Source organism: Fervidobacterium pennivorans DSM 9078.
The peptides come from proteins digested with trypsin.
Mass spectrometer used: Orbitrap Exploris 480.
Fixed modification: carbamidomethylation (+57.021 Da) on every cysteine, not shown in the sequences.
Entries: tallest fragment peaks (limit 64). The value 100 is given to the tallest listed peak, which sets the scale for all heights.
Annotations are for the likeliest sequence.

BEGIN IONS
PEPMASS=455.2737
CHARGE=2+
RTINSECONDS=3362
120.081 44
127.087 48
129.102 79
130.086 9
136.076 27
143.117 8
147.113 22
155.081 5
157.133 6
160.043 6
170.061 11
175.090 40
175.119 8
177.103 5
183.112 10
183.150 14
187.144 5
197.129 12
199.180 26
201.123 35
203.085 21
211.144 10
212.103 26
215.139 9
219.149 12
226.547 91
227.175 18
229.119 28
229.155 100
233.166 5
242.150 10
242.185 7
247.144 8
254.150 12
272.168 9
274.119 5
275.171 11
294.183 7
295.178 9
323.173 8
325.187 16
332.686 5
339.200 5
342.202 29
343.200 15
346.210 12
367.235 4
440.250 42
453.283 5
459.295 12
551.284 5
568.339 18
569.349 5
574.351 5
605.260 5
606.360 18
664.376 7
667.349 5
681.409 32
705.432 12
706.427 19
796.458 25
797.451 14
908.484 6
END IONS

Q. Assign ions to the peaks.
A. 229.155 (y2), 440.250 (y4), 201.123 (a2), 342.202 (b3), 229.119 (b2), 796.458 (y7), 568.339 (y5), 325.187 (y3-H2O), 343.200 (y3), 275.171 (b5-H2O 2+), 211.144 (y2-H2O), 664.376 (b6-NH3), 453.283 (int LKPN), 332.686 (b6-NH3 2+)

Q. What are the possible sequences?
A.
1) IDLKPNPL [0.99]

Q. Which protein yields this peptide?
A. M18 family aminopeptidase (Ferpe_0782, H9UBK6), residues 94 to 101.

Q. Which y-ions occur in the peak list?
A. y2, y3, y4, y5 and y7.

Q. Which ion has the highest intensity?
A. m/z 229.155 corresponds to y2, i.e. the last 2 residues (PL), charge 1+.